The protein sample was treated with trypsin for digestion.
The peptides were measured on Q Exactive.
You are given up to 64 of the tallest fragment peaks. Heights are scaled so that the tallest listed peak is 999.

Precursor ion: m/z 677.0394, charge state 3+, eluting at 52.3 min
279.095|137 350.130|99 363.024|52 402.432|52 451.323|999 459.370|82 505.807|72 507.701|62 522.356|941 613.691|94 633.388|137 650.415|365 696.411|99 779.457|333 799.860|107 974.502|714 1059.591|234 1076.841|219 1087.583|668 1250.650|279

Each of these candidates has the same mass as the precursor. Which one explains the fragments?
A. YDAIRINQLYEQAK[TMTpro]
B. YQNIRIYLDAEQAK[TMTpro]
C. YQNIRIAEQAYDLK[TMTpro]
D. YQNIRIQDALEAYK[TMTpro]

Option A, YDAIRINQLYEQAK[TMTpro]. Matched b and y ion counts: 9 for A, 5 for B, 1 for C and 1 for D.

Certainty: very high, 99%
Fragment matches: 279.10 b2, 350.13 b3, 451.32 y1, 522.36 y2, 633.39 y3-NH3, 650.42 y3, 779.46 y4, 974.50 b8, 1059.59 a9, 1087.58 b9, 1250.65 b10